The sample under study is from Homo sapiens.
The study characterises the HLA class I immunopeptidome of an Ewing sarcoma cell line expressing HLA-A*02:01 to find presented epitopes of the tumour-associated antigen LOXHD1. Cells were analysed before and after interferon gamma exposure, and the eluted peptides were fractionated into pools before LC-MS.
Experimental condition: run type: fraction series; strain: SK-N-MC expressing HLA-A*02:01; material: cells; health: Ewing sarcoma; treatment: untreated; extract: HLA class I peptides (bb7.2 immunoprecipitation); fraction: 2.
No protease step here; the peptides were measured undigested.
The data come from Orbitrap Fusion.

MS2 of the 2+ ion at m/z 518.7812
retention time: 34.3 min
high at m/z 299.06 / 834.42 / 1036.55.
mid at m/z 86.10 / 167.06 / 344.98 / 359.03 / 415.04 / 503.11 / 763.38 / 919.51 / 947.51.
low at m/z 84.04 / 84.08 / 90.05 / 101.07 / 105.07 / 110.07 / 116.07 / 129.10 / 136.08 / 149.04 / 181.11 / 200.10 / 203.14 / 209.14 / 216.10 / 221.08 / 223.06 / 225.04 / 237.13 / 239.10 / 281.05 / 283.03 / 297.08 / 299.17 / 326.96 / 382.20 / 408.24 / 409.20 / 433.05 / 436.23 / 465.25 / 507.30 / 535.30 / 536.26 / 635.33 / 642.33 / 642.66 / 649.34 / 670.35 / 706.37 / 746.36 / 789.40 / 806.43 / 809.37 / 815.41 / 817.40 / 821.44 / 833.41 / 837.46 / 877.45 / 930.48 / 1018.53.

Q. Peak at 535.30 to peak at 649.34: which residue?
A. The observed gap, 114.04, agrees with the residue mass of asparagine (N), 114.04.

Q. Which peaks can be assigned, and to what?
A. 90.05 y1 +A | 203.14 y2 +L | 837.46 y9 | 200.10 b2 +AQ | 299.17 b3 +V | 436.23 b4 +H | 535.30 b5 +V | 649.34 b6 +N | 706.37 b7 +G | 763.38 b8 +G | 382.20 b8^2 | 834.42 b9 +A | 947.51 b10 +L | 746.36 b8-NH3 | 817.40 b9-NH3 | 409.20 b9-NH3^2 | 930.48 b10-NH3 | 465.25 b10-H2O^2 | 408.24 a4 | 507.30 a5 | 806.43 a9 | 919.51 a10 | 1036.55 parent | 209.14 internal VH-CO | 237.13 internal VH | 84.04 Imm-Q-NH3 | 86.10 Imm-L/I | 101.07 Imm-Q | 110.07 Imm-H

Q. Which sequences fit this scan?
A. AQVHVNGGALA
Match confidence: 0.99